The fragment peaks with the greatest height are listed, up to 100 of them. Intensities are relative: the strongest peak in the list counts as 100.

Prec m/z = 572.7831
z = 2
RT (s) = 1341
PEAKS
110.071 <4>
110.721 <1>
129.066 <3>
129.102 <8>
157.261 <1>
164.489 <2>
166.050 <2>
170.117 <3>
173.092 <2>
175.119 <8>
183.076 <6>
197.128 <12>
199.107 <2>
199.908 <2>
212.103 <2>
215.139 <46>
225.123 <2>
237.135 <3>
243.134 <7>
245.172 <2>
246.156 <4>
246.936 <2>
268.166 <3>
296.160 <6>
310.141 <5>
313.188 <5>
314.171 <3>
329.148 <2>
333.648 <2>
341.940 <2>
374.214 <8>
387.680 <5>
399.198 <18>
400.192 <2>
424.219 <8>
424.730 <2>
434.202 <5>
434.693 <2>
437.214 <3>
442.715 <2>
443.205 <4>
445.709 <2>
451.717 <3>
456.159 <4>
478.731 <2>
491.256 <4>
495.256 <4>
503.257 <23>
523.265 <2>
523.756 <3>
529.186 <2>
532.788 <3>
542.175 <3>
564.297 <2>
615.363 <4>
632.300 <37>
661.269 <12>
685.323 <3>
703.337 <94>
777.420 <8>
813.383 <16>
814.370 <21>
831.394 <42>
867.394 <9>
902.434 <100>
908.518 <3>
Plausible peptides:
1. EIAQAEEQAR - firm, 99%
Elemental formula: C46H77N15O19
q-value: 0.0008
From protein: SWI/SNF-related matrix-associated actin-dependent regulator of chromatin subfamily E member 1 (SMARCE1, Q969G3)
Position in protein: 288-297
Organism: Homo sapiens
Precursor neutral mass: 1143.552 Da
Stretches of unproven order: E1-I2
Assigned peaks: 175.119 = y1, 215.139 = a2, 225.123 = b2-H2O, 243.134 = b2, 246.156 = y2, 296.160 = b3-H2O, 313.188 = internal IAQ, 314.171 = b3, 329.148 = internal QAE, 374.214 = y3, 424.219 = b4-H2O, 442.715 = y8-H2O²⁺, 443.205 = y8-NH3²⁺, 451.717 = y8²⁺, 495.256 = b5-H2O, 503.257 = y4, 632.300 = y5, 685.323 = y6-H2O, 703.337 = y6, 813.383 = y7-H2O, 814.370 = y7-NH3, 831.394 = y7, 902.434 = y8

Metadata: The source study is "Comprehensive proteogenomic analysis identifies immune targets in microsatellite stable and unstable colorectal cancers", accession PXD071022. The material is from Homo sapiens. A protease was not used on the sample before the peptides were measured. The measurements were made on Orbitrap Ascend.